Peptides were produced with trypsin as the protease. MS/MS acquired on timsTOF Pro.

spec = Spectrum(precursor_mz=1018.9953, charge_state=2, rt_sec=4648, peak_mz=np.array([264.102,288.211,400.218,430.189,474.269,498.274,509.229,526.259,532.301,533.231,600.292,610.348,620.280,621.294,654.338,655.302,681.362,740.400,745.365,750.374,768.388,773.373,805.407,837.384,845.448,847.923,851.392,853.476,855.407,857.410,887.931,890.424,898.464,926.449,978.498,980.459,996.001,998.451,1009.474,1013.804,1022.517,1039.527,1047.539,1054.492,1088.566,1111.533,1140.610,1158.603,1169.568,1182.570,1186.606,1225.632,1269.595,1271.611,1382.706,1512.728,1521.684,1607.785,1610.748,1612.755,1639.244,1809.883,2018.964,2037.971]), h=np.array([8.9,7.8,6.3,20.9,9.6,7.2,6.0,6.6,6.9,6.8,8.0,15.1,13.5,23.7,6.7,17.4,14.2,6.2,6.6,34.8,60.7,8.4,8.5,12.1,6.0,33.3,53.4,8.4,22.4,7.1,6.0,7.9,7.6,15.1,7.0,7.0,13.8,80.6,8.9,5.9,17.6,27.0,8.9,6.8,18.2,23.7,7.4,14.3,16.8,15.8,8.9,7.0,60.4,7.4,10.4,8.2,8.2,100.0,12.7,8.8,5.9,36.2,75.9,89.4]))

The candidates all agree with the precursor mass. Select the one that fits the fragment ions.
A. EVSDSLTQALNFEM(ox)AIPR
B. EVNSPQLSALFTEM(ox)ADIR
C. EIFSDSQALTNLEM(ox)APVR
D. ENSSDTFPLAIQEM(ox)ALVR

Which one? B, EVNSPQLSALFTEM(ox)ADIR.

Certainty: firm
Interpreted peaks: [(400.218, "internal QLSA"), (430.189, "b4"), (474.269, "y4"), (509.229, "b5-H2O"), (610.348, "internal PQLSAL"), (621.294, "y5"), (655.302, "b6"), (750.374, "b7-H2O"), (768.388, "b7"), (847.923, "y15 2+"), (851.392, "y7"), (855.407, "b8"), (926.449, "b9"), (980.459, "y8-H2O"), (998.451, "y8"), (1022.517, "b10-NH3"), (1039.527, "b10"), (1047.539, "y9-CH4SO"), (1111.533, "y9"), (1158.603, "a11"), (1169.568, "b11-NH3"), (1182.570, "y10"), (1186.606, "b11"), (1269.595, "y11"), (1382.706, "y12"), (1607.785, "y14")]